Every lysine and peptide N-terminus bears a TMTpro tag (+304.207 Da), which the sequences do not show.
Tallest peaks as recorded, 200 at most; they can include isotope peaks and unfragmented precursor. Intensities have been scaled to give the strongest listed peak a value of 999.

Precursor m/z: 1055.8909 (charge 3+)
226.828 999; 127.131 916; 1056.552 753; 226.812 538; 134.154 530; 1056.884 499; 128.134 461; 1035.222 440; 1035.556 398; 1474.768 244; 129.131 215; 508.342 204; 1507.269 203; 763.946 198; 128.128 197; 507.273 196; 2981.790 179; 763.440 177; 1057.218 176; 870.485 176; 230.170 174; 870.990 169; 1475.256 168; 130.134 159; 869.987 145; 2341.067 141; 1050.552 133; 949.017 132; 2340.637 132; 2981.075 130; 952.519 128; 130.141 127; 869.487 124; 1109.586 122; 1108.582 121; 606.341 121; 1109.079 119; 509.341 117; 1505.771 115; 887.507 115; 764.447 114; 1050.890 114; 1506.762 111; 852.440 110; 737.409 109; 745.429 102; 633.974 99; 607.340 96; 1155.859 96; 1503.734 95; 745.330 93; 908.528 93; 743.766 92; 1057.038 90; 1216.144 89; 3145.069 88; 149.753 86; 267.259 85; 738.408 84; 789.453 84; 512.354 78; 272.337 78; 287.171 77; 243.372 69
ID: SDVM(+15.99)VVGFDGTPDGEKAVNDGK
ID confidence: good
Other contenders: nothing close
Modified residues: oxidation on M4
Monoisotopic mass: 3164.6481 Da
Error: +0.9 ppm
Bond coverage: 7 of 21
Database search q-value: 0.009
Residues the ladder does not order: S1-D2, M4-V5, V6-T11, P12-D13, G14-V18, N19-D20, G21-K22
Labelled peaks:
508.342: y2+
737.409: y4+
763.440: y9++
869.487: y11++
507.273: b2+
606.341: b3+
852.440: b5+
127.131: tag reporter
128.128: tag reporter
128.134: tag reporter
129.131: tag reporter
130.134: tag reporter
130.141: tag reporter
134.154: tag reporter
509.341: y2+ iso1
607.340: b3+ iso1
738.408: y4+ iso1
763.946: y9++ iso1
764.447: y9++ iso2
869.987: y11++ iso1
870.485: y11++ iso2
870.990: y11++ iso3

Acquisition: Protease for the digest: trypsin. Mass spectrometer: Orbitrap Fusion Lumos.